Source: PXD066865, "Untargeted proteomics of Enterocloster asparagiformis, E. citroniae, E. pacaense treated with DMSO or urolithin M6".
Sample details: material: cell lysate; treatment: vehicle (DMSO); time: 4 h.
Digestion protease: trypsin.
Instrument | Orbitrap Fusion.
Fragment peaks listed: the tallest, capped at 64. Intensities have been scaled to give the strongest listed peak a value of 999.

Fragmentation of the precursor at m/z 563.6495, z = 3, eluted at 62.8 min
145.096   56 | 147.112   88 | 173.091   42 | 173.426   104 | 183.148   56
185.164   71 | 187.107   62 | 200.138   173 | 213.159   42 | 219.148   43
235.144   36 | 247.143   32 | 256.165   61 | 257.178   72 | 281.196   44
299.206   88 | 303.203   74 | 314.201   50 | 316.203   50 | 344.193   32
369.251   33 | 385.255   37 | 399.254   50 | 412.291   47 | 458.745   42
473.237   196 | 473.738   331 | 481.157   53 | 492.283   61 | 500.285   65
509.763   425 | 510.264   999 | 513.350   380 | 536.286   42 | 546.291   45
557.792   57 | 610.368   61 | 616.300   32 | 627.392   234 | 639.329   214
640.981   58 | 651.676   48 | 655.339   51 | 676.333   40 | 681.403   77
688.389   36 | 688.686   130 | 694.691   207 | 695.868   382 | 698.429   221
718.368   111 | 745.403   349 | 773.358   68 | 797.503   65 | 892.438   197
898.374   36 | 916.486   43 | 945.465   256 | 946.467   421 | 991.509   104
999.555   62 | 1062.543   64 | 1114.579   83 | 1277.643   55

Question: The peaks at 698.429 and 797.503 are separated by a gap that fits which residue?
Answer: Here the gap is 99.074, a match for valine (V) with its residue mass of 99.068.

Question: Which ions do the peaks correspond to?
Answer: 147.112 -> y1; 513.350 -> y4; 257.178 -> y4^2; 627.392 -> y5; 314.201 -> y5^2; 698.429 -> y6; 797.503 -> y7; 399.254 -> y7^2; 999.555 -> y9; 500.285 -> y9^2; 1114.579 -> y10; 557.792 -> y10^2; 1277.643 -> y11; 639.329 -> y11^2; 695.868 -> y12^2; 745.403 -> y13^2; 200.138 -> b2; 299.206 -> b3; 412.291 -> b4; 892.438 -> b8; 991.509 -> b9; 1062.543 -> b10; 610.368 -> y5-NH3; 681.403 -> y6-NH3; 281.196 -> b3-H2O; 185.164 -> int. VL-CO; 213.159 -> int. VL; 481.157 -> int. YDSD

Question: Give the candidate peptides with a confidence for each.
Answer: AKVLYDSDVANPIRK
Certainty: 0.99

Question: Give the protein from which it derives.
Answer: Iron hydrogenase small subunit (CLOSTASPAR_04877, C0D6I0, [Clostridium] asparagiforme), residues 83 to 97.

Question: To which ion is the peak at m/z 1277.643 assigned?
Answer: Assignment for m/z 1277.643: y11, i.e. the last 11 residues (YDSDVANPIRK), charge 1+.